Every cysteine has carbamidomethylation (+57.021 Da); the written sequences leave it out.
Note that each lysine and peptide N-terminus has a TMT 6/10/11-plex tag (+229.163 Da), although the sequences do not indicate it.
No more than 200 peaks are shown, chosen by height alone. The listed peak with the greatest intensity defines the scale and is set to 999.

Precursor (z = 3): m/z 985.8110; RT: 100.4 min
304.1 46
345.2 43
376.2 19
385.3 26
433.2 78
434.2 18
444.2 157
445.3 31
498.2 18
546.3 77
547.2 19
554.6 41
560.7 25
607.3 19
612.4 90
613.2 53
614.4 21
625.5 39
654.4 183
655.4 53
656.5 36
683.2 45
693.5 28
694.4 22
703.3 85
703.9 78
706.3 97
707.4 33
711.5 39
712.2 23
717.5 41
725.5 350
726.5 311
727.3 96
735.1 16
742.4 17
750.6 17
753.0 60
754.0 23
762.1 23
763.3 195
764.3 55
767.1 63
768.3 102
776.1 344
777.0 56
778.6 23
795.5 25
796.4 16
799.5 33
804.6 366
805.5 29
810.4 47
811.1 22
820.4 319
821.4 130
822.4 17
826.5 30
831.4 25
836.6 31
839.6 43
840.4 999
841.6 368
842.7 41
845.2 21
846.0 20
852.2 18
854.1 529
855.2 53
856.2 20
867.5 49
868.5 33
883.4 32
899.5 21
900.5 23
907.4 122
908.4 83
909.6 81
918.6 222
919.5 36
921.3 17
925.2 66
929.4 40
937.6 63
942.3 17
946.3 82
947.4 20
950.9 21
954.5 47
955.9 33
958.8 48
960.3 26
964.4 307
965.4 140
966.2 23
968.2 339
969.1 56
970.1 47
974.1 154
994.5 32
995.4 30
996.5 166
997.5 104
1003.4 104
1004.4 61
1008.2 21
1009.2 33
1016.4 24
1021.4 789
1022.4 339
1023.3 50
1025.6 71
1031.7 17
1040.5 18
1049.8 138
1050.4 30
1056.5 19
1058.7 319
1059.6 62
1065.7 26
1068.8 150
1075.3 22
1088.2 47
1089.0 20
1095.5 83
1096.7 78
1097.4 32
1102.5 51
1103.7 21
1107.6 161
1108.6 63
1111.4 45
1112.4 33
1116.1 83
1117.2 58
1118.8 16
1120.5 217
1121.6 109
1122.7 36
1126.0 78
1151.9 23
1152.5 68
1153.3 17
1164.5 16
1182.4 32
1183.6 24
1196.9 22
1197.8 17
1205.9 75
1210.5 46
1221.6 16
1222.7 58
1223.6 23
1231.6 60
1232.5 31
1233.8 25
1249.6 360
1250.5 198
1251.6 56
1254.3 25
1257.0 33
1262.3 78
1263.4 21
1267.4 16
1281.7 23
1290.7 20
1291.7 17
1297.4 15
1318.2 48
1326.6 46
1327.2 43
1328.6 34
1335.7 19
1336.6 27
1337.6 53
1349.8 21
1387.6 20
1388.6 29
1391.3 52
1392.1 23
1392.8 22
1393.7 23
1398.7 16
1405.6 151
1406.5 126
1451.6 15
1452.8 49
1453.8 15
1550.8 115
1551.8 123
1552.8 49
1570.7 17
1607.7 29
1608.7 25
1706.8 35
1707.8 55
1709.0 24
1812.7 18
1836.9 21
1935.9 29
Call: DVPLADPGLDNDVGVEVGGSGGCLEER - 99%
Chemical formula: C120[13C]4H200N33[15N]O47S | Monoisotopic mass: 2954.4130 Da | Precursor mass error: -0.6 ppm | Explained intensity: 63% | Protein: Mid1-interacting protein 1 (MID1IP1, Q9NPA3) | Protein positions: 40-66 | Neutral mass: 2954.411 Da | Order taken from the database: P3-L4, D12-V13, E26-R27
Marked peaks:
304.1 y2
433.2 y3
546.3 y4
706.3 y5
763.3 y6
820.4 y7
907.4 y8
964.4 y9
1021.4 y10
1120.5 y11
1249.6 y12
1405.6 y14
703.3 y14++
810.4 y16++
867.5 y17++
1058.7 y21++
1116.1 y22++
345.2 b1
444.2 b2
654.4 b4
725.5 b5
840.4 b6
937.6 b7
994.5 b8
1107.6 b9
1222.7 b10
1550.8 b13
776.1 b13++
1607.7 b14
804.6 b14++
854.1 b15++
918.6 b16++
968.2 b17++
996.5 b18++
1068.8 b20++
1003.4 y10-H2O
1102.5 y11-H2O
1231.6 y12-H2O
434.2 y3 iso1
445.3 b2 iso1
547.2 y4 iso1
655.4 b4 iso1
764.3 y6 iso1
821.4 y7 iso1
841.6 b6 iso1
908.4 y8 iso1
965.4 y9 iso1
1022.4 y10 iso1
1108.6 b9 iso1
1121.6 y11 iso1
1223.6 b10 iso1
1250.5 y12 iso1
1406.5 y14 iso1
1551.8 b13 iso1
1608.7 b14 iso1

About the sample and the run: Sample source (organism): Homo sapiens. The sample: fraction: 5. The protease here was trypsin. Recorded with CID fragmentation (instrument: Orbitrap Fusion Lumos). The fragment scans are low resolution (about ±0.5 m/z).